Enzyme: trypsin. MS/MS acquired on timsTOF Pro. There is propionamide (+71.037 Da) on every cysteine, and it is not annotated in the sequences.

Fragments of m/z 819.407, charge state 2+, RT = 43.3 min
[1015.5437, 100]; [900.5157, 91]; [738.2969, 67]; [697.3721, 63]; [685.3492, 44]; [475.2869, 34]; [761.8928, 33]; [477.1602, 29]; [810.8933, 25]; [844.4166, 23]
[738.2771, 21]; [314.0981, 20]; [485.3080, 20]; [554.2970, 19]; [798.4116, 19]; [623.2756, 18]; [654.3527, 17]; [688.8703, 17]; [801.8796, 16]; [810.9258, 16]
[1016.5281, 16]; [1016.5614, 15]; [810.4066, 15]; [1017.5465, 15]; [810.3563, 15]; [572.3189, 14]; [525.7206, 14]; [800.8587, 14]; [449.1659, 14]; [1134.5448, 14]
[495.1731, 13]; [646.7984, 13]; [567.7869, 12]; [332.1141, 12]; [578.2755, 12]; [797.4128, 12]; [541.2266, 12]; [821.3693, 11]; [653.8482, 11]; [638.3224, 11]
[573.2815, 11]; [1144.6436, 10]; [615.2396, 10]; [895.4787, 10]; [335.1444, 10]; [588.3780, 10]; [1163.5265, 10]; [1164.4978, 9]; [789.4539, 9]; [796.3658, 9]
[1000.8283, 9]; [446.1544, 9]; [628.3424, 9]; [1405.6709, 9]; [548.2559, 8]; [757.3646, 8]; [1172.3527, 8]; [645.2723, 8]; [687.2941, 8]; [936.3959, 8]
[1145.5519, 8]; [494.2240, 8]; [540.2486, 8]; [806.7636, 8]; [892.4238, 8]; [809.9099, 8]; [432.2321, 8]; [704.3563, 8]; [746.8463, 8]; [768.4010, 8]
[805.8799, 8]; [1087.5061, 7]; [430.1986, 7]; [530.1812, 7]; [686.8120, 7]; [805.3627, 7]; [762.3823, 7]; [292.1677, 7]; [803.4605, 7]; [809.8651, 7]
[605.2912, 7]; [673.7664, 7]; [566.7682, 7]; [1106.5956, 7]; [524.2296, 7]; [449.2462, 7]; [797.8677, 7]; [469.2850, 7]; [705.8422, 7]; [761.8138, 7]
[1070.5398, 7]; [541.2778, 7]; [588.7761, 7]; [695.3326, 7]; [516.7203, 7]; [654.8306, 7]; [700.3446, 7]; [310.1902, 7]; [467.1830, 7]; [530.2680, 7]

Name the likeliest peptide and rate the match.
DESYKDPTNIQLSK - 0.99

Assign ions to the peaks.
1015.5437 (y9); 900.5157 (y8); 738.2969 (b6); 697.3721 (y12++); 475.2869 (y4); 761.8928 (y13++); 477.1602 (b4-H2O); 810.8933 (parent-NH3++); 314.0981 (b3-H2O); 554.2970 (int(PTNIQ)); 623.2756 (b5); 654.3527 (y11++ iso1); 810.4066 (parent-H2O++); 572.3189 (y10++); 525.7206 (b9++); 495.1731 (b4); 332.1141 (b3); 653.8482 (y11++); 588.3780 (y5); 1163.5265 (b10); 936.3959 (b8); 494.2240 (int(SYKD)); 292.1677 (int(YK)); 803.4605 (y7); 516.7203 (b9-H2O++)

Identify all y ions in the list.
y4, y5, y7, y8, y9, y10, y11, y12 and y13.

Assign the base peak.
It is y9 at m/z 1015.5437: the last 9 residues (DPTNIQLSK), charge 1+.